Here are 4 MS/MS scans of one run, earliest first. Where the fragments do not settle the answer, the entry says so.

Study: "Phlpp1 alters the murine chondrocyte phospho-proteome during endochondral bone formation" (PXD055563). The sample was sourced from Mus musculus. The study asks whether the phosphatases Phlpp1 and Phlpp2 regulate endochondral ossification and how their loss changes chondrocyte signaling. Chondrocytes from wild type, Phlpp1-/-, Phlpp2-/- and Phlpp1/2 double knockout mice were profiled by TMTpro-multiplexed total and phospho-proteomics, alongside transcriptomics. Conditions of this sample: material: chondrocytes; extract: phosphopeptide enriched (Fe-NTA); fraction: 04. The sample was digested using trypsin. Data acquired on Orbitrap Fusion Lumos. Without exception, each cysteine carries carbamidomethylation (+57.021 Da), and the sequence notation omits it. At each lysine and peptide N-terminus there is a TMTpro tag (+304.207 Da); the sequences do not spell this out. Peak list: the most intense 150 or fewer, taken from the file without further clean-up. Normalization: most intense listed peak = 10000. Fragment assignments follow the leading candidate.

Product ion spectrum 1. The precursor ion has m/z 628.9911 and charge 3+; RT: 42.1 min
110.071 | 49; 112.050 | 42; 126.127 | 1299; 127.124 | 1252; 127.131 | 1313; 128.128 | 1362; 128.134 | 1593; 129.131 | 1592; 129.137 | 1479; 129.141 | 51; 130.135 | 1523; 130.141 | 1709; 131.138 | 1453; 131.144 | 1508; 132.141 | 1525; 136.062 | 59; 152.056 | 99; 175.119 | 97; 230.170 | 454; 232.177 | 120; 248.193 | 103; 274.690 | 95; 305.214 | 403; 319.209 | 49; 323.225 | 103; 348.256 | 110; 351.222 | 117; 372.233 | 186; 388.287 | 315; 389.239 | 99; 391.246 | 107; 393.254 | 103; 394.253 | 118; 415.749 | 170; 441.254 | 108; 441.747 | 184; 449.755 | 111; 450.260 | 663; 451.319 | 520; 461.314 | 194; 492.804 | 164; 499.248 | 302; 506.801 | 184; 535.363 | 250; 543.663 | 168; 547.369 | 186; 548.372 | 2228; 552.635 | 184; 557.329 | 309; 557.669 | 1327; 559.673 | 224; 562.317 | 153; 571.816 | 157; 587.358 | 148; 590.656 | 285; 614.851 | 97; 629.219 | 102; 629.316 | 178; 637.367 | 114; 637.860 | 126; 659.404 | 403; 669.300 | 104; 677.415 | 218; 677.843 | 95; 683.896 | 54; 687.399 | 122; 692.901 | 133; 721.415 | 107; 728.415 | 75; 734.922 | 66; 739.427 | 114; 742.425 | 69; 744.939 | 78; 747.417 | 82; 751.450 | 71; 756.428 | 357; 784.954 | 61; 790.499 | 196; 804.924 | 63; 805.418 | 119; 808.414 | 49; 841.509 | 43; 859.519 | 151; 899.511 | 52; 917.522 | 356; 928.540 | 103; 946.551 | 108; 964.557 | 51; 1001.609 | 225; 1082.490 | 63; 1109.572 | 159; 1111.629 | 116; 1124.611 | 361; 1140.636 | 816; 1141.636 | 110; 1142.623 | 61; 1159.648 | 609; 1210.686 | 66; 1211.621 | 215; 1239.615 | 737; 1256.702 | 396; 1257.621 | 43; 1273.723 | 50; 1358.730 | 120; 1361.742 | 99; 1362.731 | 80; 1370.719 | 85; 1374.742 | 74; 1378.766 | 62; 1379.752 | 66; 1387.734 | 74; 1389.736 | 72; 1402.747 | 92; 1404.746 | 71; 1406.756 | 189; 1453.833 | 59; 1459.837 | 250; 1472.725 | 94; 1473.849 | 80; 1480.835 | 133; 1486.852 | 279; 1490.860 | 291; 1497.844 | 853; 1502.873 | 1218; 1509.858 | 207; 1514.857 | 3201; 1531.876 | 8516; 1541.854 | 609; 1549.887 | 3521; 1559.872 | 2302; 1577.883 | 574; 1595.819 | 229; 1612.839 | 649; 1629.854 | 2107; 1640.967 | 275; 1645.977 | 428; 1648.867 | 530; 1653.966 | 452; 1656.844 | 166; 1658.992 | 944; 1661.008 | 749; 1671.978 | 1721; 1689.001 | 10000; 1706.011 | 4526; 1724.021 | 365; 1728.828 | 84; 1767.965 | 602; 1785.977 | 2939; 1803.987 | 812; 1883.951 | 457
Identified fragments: 451.319 -> y1 +K, 548.372 -> y2 +P, 274.690 -> y2++, 677.415 -> y3 +E, 790.499 -> y4 +I, 461.314 -> b1 +R, 669.300 -> b8++, 659.404 -> y3-H2O, 859.519 -> y5-H3PO4, 946.551 -> y6-H3PO4, 587.358 -> b3-H3PO4, 372.233 -> b4-H3PO4++, 415.749 -> b5-H3PO4++, 499.248 -> b6-H3PO4++, 1239.615 -> b8-H3PO4, 305.214 -> intact tag, 126.127 -> tag reporter, 127.124 -> tag reporter, 127.131 -> tag reporter, 128.128 -> tag reporter, 128.134 -> tag reporter, 129.131 -> tag reporter, 129.137 -> tag reporter, 129.141 -> tag reporter, 130.135 -> tag reporter, 130.141 -> tag reporter, 131.138 -> tag reporter, 131.144 -> tag reporter, 132.141 -> tag reporter
Leading candidate: RGS(ph)RSS(ph)IEPK (80%); or RGS(ph)RS(ph)SIEPK (5%)
These differ only in where the modification sits.

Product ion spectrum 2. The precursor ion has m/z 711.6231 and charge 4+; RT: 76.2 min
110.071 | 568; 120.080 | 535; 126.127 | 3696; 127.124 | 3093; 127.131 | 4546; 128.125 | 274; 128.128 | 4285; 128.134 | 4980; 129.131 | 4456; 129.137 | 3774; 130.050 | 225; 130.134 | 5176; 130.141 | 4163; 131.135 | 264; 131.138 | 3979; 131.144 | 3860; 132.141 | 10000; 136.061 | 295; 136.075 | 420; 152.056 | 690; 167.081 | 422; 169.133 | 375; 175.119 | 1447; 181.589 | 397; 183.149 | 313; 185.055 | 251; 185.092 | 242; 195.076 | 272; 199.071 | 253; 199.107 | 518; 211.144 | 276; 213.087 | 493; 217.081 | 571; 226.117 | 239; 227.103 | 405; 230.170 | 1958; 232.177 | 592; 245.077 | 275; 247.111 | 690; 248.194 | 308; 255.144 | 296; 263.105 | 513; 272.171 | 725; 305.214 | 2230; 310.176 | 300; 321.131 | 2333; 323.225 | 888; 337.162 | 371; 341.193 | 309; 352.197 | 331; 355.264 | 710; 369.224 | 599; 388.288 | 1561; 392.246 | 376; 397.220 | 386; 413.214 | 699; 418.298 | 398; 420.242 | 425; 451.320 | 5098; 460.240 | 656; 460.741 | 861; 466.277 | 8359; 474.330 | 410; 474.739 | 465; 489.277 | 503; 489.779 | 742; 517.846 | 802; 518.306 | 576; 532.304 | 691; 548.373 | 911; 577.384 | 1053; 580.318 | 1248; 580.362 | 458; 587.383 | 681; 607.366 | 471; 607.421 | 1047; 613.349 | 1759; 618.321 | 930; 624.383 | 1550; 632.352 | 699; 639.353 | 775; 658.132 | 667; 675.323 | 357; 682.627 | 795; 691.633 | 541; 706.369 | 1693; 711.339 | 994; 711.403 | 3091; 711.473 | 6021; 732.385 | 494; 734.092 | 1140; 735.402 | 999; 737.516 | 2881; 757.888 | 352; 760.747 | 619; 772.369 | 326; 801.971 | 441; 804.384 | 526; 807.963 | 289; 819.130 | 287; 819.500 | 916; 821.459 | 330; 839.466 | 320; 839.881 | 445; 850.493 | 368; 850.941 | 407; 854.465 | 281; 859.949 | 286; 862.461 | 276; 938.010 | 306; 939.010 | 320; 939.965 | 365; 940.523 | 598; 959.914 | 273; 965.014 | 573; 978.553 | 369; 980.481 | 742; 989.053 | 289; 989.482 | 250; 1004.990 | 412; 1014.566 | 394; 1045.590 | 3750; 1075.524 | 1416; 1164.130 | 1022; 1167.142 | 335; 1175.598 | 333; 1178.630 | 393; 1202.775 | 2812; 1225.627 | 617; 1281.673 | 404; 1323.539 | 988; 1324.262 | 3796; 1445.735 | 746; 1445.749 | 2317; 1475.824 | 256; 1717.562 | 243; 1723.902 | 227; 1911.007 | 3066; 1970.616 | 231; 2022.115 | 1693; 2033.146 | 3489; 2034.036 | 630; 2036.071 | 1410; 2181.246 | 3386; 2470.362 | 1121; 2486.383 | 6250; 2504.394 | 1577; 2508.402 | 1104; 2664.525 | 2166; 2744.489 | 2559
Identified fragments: 175.119 -> y1 +R, 272.171 -> y2 +P, 369.224 -> y3 +P, 466.277 -> y4 +P, 772.369 -> y14++, 737.516 -> b1 +K, 474.330 -> b3++ +PL, 517.846 -> b4++ +S, 255.144 -> y2-NH3, 352.197 -> y3-NH3, 632.352 -> y6-H3PO4, 1045.590 -> y10-H3PO4, 1445.749 -> y14-H3PO4, 1004.990 -> y19-H3PO4++, 1202.775 -> b6-H3PO4, 801.971 -> b10-H3PO4++, 341.193 -> int RSP, 305.214 -> intact tag, 126.127 -> tag reporter, 127.124 -> tag reporter, 127.131 -> tag reporter, 128.125 -> tag reporter, 128.128 -> tag reporter, 128.134 -> tag reporter, 129.131 -> tag reporter, 129.137 -> tag reporter, 130.134 -> tag reporter, 130.141 -> tag reporter, 131.135 -> tag reporter, 131.138 -> tag reporter, 131.144 -> tag reporter, 132.141 -> tag reporter
Leading candidate: KPLSVS(ph)PSTDGLRSPS(ph)PPPR (60%); or KPLSVS(ph)PSTDGLRS(ph)PSPPPR (15%); or KPLS(ph)VSPSTDGLRSPS(ph)PPPR (10%); or KPLSVS(ph)PS(ph)TDGLRSPSPPPR (5%)
These differ only in where the modification sits.

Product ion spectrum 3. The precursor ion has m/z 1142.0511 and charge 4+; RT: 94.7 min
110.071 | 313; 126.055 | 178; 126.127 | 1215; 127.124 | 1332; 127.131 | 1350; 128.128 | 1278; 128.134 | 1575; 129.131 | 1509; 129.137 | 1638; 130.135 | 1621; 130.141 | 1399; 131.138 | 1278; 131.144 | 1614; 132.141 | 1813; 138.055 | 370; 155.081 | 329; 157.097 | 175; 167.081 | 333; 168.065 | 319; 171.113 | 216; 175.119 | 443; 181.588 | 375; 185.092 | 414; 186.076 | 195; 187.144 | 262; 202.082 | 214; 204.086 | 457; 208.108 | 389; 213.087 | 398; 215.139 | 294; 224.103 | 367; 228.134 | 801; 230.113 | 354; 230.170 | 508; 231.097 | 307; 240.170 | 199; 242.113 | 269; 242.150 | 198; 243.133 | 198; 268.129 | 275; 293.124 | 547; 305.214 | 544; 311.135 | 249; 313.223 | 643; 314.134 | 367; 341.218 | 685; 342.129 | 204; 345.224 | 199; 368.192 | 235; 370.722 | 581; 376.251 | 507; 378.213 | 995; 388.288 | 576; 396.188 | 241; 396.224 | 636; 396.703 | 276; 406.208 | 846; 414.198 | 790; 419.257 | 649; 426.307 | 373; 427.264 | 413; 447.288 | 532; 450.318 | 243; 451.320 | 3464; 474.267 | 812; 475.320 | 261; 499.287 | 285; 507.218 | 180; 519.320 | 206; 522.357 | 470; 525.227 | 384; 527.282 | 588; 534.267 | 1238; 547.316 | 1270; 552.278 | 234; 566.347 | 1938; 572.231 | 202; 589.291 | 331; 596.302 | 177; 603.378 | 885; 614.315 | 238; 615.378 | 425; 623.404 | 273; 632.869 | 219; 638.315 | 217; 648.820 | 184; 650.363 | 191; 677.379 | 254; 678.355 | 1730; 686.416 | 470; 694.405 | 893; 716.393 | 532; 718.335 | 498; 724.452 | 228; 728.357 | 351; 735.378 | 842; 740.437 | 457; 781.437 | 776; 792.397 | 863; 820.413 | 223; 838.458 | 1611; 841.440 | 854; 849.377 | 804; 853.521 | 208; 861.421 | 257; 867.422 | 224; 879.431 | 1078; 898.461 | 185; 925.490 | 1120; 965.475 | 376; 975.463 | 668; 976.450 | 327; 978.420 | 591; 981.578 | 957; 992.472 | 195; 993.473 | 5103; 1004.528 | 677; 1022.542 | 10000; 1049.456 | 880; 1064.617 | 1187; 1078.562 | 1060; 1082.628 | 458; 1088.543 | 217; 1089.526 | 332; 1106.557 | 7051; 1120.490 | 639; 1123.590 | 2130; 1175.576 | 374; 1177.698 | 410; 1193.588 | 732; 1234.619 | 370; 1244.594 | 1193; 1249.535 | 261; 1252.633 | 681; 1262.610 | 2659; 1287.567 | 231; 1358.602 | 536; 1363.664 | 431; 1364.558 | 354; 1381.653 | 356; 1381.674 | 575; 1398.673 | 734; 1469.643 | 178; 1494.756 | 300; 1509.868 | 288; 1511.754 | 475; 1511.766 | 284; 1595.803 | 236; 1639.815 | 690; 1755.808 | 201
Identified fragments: 451.320 -> y1 +K, 566.347 -> y2 +D, 694.405 -> y3 +Q, 781.437 -> y4 +S, 838.458 -> y5 +G, 925.490 -> y6 +S, 1022.542 -> y7 +P, 1123.590 -> y8 +T, 1252.633 -> y9 +E, 1381.674 -> y10 +E, 1494.756 -> y11 +L, 1595.803 -> y12 +T, 419.257 -> b1 +N, 547.316 -> b2 +Q, 678.355 -> b3 +M, 735.378 -> b4 +G, 792.397 -> b5 +G, 879.431 -> b6 +S, 993.473 -> b7 +N, 1106.557 -> b8 +I, 1193.588 -> b9 +S, 1755.808 -> b14, 677.379 -> y3-NH3, 1004.528 -> y7-H2O, 1234.619 -> y9-H2O, 1363.664 -> y10-H2O, 861.421 -> b6-H2O, 975.463 -> b7-H2O, 976.450 -> b7-NH3, 1088.543 -> b8-H2O, 1089.526 -> b8-NH3, 1175.576 -> b9-H2O, 1262.610 -> b10-H3PO4, 519.320 -> a2, 650.363 -> a3, 965.475 -> a7, 1078.562 -> a8, 155.081 -> int PG, 157.097 -> int PS-CO, 167.081 -> int PS-H2O, 171.113 -> int GL, 185.092 -> int PS, 187.144 -> int TL-CO, 202.082 -> int SN, 213.087 -> int TE-H2O, 215.139 -> int TL, 224.103 -> int PSG-H2O, 228.134 -> int NI, 230.113 -> int TQ, 231.097 -> int TE, 242.113 -> int PSG, 242.150 -> int LQ, 243.133 -> int LE, 396.224 -> int PGLQ, 414.198 -> int QPST, 527.282 -> int PSTQL, 572.231 -> int PSGSQD, 614.315 -> int PSTQLS, 305.214 -> intact tag, 126.127 -> tag reporter, 127.124 -> tag reporter, 127.131 -> tag reporter, 128.128 -> tag reporter, 128.134 -> tag reporter, 129.131 -> tag reporter, 129.137 -> tag reporter, 130.135 -> tag reporter, 130.141 -> tag reporter, 131.138 -> tag reporter, 131.144 -> tag reporter, 132.141 -> tag reporter
Leading candidate: NQMGGSNISS(ph)PGLQPSTQLSNLGSTETLEETPSGSQDK (65%); or NQMGGSNISSPGLQPSTQLS(ph)NLGSTETLEETPSGSQDK (10%); or NQMGGSNISSPGLQPS(ph)TQLSNLGSTETLEETPSGSQDK (10%); or NQMGGSNISSPGLQPSTQLSNLGS(ph)TETLEETPSGSQDK (5%)
These differ only in where the modification sits.

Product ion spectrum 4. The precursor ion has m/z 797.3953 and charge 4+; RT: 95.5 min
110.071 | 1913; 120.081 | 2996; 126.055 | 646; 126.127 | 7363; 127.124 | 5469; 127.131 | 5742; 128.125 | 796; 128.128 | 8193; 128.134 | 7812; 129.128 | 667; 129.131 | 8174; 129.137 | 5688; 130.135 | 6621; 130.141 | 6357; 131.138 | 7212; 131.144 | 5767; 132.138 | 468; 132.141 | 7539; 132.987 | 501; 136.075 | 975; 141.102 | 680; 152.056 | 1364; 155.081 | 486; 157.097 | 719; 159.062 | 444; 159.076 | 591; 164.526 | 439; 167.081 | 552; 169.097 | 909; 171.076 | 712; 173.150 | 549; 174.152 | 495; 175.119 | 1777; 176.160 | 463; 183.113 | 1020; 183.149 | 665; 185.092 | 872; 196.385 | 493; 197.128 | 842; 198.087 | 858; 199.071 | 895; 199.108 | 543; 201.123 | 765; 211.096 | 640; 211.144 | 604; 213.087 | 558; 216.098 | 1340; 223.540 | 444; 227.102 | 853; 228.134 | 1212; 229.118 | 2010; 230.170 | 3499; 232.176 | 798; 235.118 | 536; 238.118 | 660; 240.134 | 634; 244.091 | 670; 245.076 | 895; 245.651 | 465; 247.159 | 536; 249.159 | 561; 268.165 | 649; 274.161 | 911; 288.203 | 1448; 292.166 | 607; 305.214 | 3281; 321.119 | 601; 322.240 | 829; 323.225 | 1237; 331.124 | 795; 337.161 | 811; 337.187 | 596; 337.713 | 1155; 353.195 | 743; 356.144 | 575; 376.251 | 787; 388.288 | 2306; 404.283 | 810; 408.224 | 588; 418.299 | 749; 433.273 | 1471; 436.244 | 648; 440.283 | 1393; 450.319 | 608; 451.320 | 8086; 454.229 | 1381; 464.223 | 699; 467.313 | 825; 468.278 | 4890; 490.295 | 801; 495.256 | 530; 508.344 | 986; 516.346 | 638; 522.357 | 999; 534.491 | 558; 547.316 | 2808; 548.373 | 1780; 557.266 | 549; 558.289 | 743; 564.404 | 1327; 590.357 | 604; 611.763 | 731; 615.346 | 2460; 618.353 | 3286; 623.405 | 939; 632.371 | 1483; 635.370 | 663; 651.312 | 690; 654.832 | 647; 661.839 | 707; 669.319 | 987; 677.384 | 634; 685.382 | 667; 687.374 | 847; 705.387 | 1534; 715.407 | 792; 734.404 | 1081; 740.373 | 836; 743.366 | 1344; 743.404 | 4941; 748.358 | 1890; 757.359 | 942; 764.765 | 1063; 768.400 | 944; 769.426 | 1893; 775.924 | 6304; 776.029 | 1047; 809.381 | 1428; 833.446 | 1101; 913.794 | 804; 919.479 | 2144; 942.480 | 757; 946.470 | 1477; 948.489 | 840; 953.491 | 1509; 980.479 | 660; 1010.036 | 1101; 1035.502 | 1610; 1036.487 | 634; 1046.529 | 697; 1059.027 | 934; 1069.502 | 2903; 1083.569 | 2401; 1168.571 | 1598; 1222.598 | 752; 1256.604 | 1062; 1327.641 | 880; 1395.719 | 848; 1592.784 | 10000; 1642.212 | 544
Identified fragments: 433.273 -> b1 +Q, 490.295 -> b2 +G, 547.316 -> b3 +G, 618.353 -> b4 +A, 705.387 -> b5 +S, 833.446 -> b6 +Q, 1035.502 -> b8 +SD, 734.404 -> b9++ +K, 1059.027 -> b14++, 913.794 -> b20+++, 228.134 -> y2-H2O, 229.118 -> y2-NH3, 687.374 -> b5-H2O, 775.924 -> b10-H3PO4++, 953.491 -> b13-H3PO4++, 1010.036 -> b14-H3PO4++, 1083.569 -> b15-H3PO4++, 590.357 -> a4, 198.087 -> int GAS-H2O, 216.098 -> int GAS, 244.091 -> int GAD, 268.165 -> int PLG, 331.124 -> int QSD, 356.144 -> int PEE, 454.229 -> int PLGAD, 635.370 -> int SDK, 110.071 -> immonium H, 120.081 -> immonium F, 305.214 -> intact tag, 126.127 -> tag reporter, 127.124 -> tag reporter, 127.131 -> tag reporter, 128.125 -> tag reporter, 128.128 -> tag reporter, 128.134 -> tag reporter, 129.128 -> tag reporter, 129.131 -> tag reporter, 129.137 -> tag reporter, 130.135 -> tag reporter, 130.141 -> tag reporter, 131.138 -> tag reporter, 131.144 -> tag reporter, 132.138 -> tag reporter, 132.141 -> tag reporter
Leading candidate: QGGASQSDKT(ph)PEELFHPLGADSQV (98%)
Molecular formula: C122[13C]14H215N32[15N]4O49P
Precursor error: -0.2 ppm
Share of listed intensity explained: 52%
Bonds covered: 10 of 23